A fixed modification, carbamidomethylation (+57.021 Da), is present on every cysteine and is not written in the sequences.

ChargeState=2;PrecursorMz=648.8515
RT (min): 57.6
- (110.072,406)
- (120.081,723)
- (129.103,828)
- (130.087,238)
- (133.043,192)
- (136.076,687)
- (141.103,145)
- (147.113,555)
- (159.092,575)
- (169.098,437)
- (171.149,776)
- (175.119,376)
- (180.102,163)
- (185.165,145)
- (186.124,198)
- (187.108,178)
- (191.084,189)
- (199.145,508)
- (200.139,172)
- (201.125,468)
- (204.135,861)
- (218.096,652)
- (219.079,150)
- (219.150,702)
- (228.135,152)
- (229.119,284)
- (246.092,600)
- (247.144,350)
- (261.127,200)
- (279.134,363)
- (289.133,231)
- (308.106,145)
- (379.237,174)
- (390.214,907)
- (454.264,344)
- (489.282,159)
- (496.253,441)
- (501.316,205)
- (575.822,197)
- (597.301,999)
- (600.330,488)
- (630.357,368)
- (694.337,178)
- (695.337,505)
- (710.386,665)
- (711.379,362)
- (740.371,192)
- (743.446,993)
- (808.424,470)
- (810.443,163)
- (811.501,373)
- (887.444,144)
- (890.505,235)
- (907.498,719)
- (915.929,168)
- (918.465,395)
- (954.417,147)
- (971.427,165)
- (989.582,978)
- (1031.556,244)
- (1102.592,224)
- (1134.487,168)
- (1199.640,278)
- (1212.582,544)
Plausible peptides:
1. PPALSNDIVWGK (99%)
Modifications: none
Calculated mass: 1295.6874 Da
Error: +0.8 ppm
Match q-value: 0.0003
Neutral mass: 1295.688 Da
Order not shown by the fragments: S5-D7
Marked peaks: y1+ at 147.113, y2+ at 204.135, y3+ at 390.214, y4+ at 489.282, y8+ at 918.465, y9+ at 1031.556, y10+ at 1102.592, y11+ at 1199.640, y11++ at 600.330, b4+ at 379.237, b7+ at 695.337, b8+ at 808.424, b9+ at 907.498, y1-H2O+ at 129.103, y1-NH3+ at 130.087, y2-H2O+ at 186.124, y2-NH3+ at 187.108, immonium W at 159.092

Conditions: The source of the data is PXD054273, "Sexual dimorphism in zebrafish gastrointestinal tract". This one is from Danio rerio. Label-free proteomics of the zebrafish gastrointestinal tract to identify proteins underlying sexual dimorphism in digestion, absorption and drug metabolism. The digestion used trypsin. Which instrument and fragmentation? Q Exactive HF and HCD.